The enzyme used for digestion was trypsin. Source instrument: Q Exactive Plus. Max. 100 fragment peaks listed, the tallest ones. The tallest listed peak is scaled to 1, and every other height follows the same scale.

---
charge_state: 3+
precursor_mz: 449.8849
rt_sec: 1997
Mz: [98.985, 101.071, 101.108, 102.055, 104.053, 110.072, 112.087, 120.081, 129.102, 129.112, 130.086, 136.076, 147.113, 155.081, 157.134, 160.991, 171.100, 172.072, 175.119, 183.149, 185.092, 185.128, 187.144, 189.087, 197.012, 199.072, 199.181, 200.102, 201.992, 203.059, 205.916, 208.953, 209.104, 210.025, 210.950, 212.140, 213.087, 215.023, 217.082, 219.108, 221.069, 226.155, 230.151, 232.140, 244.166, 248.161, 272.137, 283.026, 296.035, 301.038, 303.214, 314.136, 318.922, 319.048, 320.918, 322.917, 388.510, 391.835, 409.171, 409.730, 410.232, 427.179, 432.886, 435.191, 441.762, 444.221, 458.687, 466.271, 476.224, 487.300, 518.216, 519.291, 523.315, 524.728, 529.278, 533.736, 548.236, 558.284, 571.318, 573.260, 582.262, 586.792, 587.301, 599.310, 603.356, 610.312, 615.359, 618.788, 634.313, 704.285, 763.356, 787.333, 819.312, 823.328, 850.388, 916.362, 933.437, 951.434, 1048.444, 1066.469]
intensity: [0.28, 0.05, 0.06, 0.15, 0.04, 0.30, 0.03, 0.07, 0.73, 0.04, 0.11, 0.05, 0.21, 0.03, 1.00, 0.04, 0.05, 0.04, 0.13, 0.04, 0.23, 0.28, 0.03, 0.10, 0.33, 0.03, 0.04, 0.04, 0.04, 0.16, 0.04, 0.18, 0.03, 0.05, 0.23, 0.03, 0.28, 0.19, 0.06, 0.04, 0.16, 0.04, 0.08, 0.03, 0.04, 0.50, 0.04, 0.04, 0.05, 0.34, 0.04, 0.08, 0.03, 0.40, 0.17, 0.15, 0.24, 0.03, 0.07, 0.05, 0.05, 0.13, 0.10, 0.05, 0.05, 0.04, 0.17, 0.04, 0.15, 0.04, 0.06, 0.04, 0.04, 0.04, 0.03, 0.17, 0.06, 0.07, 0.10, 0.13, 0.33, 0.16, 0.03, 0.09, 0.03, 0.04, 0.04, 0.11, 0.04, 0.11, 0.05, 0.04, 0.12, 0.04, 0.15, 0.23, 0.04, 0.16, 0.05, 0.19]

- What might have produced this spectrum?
  ALPDTSEDRDTK
Reliability: near certain, 99%

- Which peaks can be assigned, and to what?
  101.108 [imm K], 102.055 [imm E], 112.087 [imm R-NH3], 129.102 [y1-H2O], 129.112 [imm R], 130.086 [y1-NH3], 147.113 [y1], 157.134 [a2], 185.128 [b2], 230.151 [y2-H2O], 248.161 [y2], 314.136 [int(PDT)], 388.510 [y10^3+], 476.224 [y8^2+], 519.291 [y4], 524.728 [y9-H2O^2+], 533.736 [y9^2+], 573.260 [y10-H2O^2+], 582.262 [y10^2+], 634.313 [y5], 763.356 [y6], 850.388 [y7], 933.437 [y8-H2O], 951.434 [y8], 1048.444 [y9-H2O], 1066.469 [y9]